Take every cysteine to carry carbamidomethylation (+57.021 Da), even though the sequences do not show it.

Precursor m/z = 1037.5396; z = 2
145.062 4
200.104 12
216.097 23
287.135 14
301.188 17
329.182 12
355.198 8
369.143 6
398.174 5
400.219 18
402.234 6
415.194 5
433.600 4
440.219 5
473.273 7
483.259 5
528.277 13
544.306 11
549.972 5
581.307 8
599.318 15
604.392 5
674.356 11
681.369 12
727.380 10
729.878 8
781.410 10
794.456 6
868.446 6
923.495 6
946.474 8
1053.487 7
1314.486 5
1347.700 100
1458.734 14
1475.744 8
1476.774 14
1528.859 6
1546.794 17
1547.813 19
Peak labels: 1347.700 -> y13, 216.097 -> b3, 400.219 -> b5, 1546.794 -> y15, 301.188 -> y3, 599.318 -> b7, 1458.734 -> y14-NH3, 528.277 -> b6, 681.369 -> y7, 329.182 -> b4, 200.104 -> int AQ, 674.356 -> y13++, 544.306 -> y6, 727.380 -> b8, 729.878 -> y14-NH3++, 1475.744 -> y14, 581.307 -> b7-H2O, 473.273 -> y5, 923.495 -> y9, 794.456 -> y8, 402.234 -> y4, 145.062 -> b2
ID: SGAIAQAQPAQQEIHAATGPK
Estimated probability: 99%
Not ruled out: none close
Elemental formula: C88H144N28O30
Monoisotopic mass: 2073.0603 Da
Precursor mass error: +2.1 ppm
Observed mass: 2073.065 Da
Order taken from the database: S1-G2, P9-Q12, G19-K21

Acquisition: The protease used was trypsin. Ion dissociation was performed by HCD.